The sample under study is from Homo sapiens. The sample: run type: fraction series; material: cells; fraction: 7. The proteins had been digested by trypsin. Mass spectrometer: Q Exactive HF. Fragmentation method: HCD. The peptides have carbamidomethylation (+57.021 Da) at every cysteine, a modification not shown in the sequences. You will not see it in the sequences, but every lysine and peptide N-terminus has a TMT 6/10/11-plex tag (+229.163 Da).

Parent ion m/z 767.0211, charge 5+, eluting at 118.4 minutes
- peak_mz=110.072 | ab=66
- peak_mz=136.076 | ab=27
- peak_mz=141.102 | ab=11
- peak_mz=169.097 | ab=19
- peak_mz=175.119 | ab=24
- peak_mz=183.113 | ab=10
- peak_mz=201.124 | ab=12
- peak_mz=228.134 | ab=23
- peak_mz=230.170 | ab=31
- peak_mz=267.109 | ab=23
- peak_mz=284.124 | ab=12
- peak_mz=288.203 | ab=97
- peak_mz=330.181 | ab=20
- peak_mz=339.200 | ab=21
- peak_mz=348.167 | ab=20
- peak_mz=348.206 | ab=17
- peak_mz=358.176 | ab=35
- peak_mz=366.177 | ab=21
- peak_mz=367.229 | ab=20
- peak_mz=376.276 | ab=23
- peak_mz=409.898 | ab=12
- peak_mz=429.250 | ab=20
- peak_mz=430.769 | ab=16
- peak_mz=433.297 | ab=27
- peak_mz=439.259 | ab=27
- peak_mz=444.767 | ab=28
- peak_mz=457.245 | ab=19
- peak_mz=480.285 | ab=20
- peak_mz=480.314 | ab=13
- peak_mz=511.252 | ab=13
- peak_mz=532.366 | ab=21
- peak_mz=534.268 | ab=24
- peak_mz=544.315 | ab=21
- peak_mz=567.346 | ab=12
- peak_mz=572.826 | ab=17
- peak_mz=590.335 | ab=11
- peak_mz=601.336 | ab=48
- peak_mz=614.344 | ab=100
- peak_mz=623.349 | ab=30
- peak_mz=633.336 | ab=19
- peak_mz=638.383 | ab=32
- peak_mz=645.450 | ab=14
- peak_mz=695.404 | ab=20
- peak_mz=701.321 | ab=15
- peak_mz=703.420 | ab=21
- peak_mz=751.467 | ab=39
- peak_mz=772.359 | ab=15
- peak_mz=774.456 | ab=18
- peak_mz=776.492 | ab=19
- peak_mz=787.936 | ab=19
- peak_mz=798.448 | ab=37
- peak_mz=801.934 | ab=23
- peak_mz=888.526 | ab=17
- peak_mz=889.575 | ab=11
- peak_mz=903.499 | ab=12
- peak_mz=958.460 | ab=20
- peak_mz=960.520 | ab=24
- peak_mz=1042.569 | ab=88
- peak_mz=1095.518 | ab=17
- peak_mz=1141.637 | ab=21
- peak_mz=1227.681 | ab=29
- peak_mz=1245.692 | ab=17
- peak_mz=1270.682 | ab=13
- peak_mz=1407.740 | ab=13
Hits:
#1 LTGHLHAQGTPPYVINLDPAVHEVPFPANIDIR: very likely
Chemical formula: C173[13C]4H273N46[15N]O48
Precursor mass error: +5.7 ppm
Cleavages seen: 15 of 32
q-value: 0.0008
From protein: GPN-loop GTPase 1 (GPN1, Q9HCN4)
Residues whose order the peaks leave open: L1-H4, P11-Y13, V14-V21, P25-F26, P27-D31
Fragment annotation: {"y1": 175.119, "y2": 288.203, "y7": 798.448, "y9": 1042.569, "y10": 1141.637, "y11": 1270.682, "y12": 1407.740, "b4": 638.383, "b5": 751.467, "b6": 888.526, "b6(2+)": 444.767, "b7(2+)": 480.285, "b8(2+)": 544.315, "b9(2+)": 572.826, "b10": 1245.692, "b10(2+)": 623.349, "b13(2+)": 801.934, "b5-H2O(2+)": 367.229, "b10-H2O": 1227.681, "b10-H2O(2+)": 614.344, "PA-CO internal": 141.102, "PA internal": 169.097, "IN internal": 228.134, "HE internal": 267.109, "DPA internal": 284.124, "VHE-H2O internal": 348.167, "PPY internal": 358.176, "VHE internal": 366.177, "PPYV internal": 457.245, "PANID internal": 511.252, "PAVHE internal": 534.268, "PAVHEV internal": 633.336, "immonium H": 110.072, "immonium Y": 136.076, "cleaved tag": 230.170}